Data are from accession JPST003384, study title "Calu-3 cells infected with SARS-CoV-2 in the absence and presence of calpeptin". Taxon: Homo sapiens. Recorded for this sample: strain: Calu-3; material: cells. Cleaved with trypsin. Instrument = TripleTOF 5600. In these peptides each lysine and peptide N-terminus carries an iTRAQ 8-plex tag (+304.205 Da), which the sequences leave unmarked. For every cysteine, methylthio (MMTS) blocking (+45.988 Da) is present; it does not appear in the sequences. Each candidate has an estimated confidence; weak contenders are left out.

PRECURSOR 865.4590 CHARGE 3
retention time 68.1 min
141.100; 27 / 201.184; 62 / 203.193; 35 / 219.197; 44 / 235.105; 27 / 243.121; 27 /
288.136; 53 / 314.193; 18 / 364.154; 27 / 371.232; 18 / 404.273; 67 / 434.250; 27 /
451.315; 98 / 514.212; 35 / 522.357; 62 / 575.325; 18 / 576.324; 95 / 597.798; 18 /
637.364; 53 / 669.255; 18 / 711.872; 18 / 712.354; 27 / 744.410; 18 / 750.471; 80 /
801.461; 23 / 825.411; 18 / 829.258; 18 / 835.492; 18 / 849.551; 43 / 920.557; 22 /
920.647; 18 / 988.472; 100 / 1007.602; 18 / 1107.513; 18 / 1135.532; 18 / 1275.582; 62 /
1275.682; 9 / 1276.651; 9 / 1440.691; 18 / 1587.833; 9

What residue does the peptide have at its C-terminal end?
Lysine, i.e. K.

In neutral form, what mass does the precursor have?
The calculation (m/z − 1.00728) × 3 returns 2593.355 Da.

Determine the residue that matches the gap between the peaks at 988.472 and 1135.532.
A difference of 147.060 is observed; it matches phenylalanine (F), residue mass 147.068.

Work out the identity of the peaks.
451.315 y1; 522.357 y2; 750.471 y4; 849.551 y5; 920.557 y6; 1007.602 y7; 404.273 b1; 576.324 b3; 744.410 b5; 988.472 b7; 1135.532 b8; 1440.691 b11; 235.105 FS internal

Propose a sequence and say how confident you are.
VGDPAEDFGTFFSAVIDAK [99%]

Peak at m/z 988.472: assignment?
Peak at m/z 988.472, assigned b7: the first 7 residues (VGDPAED), charge 1+.

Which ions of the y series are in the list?
y1, y2, y4, y5, y6 and y7.